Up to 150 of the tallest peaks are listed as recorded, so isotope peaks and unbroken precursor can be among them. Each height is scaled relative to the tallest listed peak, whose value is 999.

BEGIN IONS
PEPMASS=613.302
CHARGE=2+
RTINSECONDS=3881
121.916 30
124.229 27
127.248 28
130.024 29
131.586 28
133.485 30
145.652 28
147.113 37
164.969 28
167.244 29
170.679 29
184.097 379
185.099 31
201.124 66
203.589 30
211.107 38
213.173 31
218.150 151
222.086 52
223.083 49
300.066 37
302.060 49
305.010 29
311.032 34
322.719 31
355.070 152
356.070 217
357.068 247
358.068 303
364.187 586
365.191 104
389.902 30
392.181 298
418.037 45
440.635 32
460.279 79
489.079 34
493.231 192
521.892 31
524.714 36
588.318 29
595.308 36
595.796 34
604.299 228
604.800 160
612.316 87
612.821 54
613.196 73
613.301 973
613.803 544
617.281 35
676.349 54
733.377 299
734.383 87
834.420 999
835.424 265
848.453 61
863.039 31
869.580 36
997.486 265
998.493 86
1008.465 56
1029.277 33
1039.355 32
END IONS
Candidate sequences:
1. K[+100.0160]YTGSELEAK (99%)
Modified residues: succinylation on K1
Calculated monoisotopic mass: 1224.5874 Da
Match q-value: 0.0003
Neutral mass: 1224.589 Da
Stretches of unproven order: S5-E6, L7-E8
Peak annotations:
- y1, 147.113
- a1, 201.124
- y2, 218.150
- a2, 364.187
- a2 iso1, 365.191
- b2, 392.181
- y4, 460.279
- b3, 493.231
- p-H2O²⁺, 604.299
- p-H2O²⁺ iso1, 604.800
- p²⁺, 613.301
- p²⁺ iso1, 613.803
- y6, 676.349
- y7, 733.377
- y7 iso1, 734.383
- y8, 834.420
- y8 iso1, 835.424
- y9, 997.486
- y9 iso1, 998.493
- b8, 1008.465

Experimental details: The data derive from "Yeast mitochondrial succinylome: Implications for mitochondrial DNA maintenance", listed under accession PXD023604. The sample analysed here came from Saccharomyces cerevisiae. Mitoplast proteins acetone-precipitated, reduced, alkylated, trypsin-digested, oxidised with H2O2, C18 SPE; 5% kept for protein background, 95% enriched with anti-succinyllysine antibody resin; LC-MS/MS on LTQ Orbitrap Elite. Experimental condition: material: mitochondria (mitoplasts); genotype: wild type; extract: anti-succinyllysine enrichment. Enzymatic digestion was performed using trypsin. The spectra come from LTQ Orbitrap Elite, and fragmentation was by HCD.